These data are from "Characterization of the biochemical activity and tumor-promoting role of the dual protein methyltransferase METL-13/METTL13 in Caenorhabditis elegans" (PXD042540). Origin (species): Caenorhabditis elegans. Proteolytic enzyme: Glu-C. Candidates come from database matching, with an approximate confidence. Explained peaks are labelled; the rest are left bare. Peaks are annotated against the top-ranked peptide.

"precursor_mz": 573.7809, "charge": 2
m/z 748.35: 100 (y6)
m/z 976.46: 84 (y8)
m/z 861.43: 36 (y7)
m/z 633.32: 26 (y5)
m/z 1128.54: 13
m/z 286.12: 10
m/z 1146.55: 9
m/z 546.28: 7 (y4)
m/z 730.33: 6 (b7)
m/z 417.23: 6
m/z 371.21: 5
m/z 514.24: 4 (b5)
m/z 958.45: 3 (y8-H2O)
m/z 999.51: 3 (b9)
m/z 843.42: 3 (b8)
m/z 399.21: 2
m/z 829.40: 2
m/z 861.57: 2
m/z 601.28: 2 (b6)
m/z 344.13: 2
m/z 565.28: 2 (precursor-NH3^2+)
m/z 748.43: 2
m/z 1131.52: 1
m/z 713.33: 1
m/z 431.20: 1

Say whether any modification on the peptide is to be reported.
No modification to report.

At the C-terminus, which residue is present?
Glutamate, written E.

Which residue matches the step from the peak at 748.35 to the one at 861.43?
It works out to 113.08, which fits leucine or isoleucine (L/I) (residue mass 113.08).

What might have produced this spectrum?
GIDIDSEIRE
Assignment confidence: 99%